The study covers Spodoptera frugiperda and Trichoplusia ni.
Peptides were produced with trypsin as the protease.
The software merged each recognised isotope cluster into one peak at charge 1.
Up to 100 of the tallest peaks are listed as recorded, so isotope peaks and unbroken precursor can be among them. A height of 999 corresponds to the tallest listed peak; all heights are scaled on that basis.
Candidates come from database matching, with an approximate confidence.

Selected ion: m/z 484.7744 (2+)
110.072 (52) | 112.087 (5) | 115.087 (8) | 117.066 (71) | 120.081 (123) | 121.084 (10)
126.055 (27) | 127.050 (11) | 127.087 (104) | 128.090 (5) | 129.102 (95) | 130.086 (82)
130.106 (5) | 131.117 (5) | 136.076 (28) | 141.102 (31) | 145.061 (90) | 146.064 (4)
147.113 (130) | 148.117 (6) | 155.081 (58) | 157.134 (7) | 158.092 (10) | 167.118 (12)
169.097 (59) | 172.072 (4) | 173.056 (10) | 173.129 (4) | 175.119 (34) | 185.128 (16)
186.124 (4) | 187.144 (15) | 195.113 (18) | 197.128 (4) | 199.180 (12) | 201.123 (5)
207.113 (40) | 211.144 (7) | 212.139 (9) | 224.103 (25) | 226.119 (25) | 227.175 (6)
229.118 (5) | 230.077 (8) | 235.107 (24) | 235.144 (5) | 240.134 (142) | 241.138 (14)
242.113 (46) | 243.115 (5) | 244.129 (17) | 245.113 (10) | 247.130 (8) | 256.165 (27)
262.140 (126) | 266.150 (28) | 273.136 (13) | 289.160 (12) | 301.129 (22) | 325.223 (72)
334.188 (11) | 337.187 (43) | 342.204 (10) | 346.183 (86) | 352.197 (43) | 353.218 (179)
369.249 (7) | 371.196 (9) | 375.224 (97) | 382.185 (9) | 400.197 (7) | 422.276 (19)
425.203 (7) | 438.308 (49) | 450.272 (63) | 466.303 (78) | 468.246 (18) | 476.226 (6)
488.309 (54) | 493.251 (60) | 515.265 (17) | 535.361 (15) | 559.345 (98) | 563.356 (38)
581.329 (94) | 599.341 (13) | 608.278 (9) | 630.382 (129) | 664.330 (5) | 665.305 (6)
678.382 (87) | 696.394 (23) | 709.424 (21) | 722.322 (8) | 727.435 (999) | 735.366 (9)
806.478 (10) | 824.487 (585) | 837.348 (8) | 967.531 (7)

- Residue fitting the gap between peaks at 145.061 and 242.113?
  The residue matching the gap of 97.052 is proline (P), residue mass 97.053.

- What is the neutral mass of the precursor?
  The expression (m/z − 1.00728) × 2 evaluates to 967.534 Da.

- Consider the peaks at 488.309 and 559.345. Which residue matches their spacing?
  A gap of 71.036 fits alanine (A), residue mass 71.037.

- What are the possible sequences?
    SGPPAALLDK - 0.99

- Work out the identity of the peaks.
  117.066 (a2), 127.050 (b2-H2O), 127.087 (internal GP-CO), 128.090 (internal GP-CO isotope), 129.102 (y1-H2O), 130.086 (y1-NH3), 130.106 (y1-H2O isotope), 141.102 (internal PA-CO), 145.061 (b2), 146.064 (b2 isotope), 147.113 (y1), 148.117 (y1 isotope), 155.081 (internal GP), 157.134 (internal AL-CO), 167.118 (internal PP-CO), 169.097 (internal PA), 185.128 (internal AL), 195.113 (internal PP), 199.180 (internal LL-CO), 201.123 (internal LD-CO), 224.103 (b3-H2O), 227.175 (internal LL), 229.118 (internal LD), 240.134 (internal PAA), 241.138 (internal PAA isotope), 242.113 (b3), 243.115 (b3 isotope), 244.129 (y2-H2O), 245.113 (y2-NH3), 256.165 (internal AAL), 262.140 (y2), 266.150 (internal PPA), 337.187 (internal PPAA), 342.204 (internal LLD), 353.218 (internal PAAL), 369.249 (internal AALL), 375.224 (y3), 450.272 (internal PPAAL), 466.303 (internal PAALL), 488.309 (y4), 559.345 (y5), 563.356 (internal PPAALL), 581.329 (internal PAALLD), 630.382 (y6), 709.424 (y7-H2O), 727.435 (y7), 806.478 (y8-H2O), 824.487 (y8)

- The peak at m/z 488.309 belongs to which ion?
  At m/z 488.309: y4, corresponding to the last 4 residues (LLDK), charge 1+.

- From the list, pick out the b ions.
  b2 and b3.

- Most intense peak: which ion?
  That's y7 at m/z 727.435, in other words the last 7 residues (PAALLDK), charge 1+.